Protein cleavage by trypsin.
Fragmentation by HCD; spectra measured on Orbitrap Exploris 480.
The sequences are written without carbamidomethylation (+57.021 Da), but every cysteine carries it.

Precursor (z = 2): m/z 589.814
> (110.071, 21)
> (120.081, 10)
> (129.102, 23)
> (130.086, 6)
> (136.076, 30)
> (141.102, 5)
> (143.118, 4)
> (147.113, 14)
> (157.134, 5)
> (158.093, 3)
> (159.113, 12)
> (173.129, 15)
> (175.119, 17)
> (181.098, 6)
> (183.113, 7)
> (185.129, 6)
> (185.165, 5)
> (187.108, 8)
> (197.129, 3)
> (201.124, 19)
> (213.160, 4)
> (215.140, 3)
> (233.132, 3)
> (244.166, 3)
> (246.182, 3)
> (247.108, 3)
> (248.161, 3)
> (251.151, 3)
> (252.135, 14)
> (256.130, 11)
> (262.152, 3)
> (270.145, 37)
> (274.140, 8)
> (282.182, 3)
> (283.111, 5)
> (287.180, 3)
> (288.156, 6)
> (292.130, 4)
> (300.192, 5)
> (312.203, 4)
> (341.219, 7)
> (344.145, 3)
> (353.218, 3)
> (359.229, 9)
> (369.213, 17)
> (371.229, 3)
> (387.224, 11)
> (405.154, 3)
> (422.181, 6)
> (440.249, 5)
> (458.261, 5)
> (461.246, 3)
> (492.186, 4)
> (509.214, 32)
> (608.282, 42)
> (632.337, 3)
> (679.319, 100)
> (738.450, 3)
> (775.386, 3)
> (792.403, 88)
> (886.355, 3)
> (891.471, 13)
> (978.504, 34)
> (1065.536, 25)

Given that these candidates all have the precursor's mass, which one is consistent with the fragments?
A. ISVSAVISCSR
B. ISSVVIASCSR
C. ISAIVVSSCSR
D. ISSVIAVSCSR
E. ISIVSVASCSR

ISSVIAVSCSR, option D.

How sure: 0.99
Peak annotations:
m/z 157.134: internal IA-28
m/z 158.093: y1-17
m/z 159.113: internal SV-28
m/z 173.129: a2
m/z 175.119: y1
m/z 183.113: b2-18
m/z 185.129: internal IA
m/z 185.165: internal VI-28
m/z 187.108: internal SV
m/z 201.124: b2
m/z 213.160: internal VI
m/z 256.130: internal SSV-18
m/z 262.152: y2
m/z 270.145: b3-18
m/z 274.140: internal SSV
m/z 282.182: internal SVI-18
m/z 288.156: b3
m/z 300.192: internal SVI
m/z 359.229: a4
m/z 369.213: b4-18
m/z 371.229: internal SVIA
m/z 387.224: b4
m/z 405.154: y3-17
m/z 422.181: y3
m/z 492.186: y4-17
m/z 509.214: y4
m/z 608.282: y5
m/z 679.319: y6
m/z 792.403: y7
m/z 891.471: y8
m/z 978.504: y9
m/z 1065.536: y10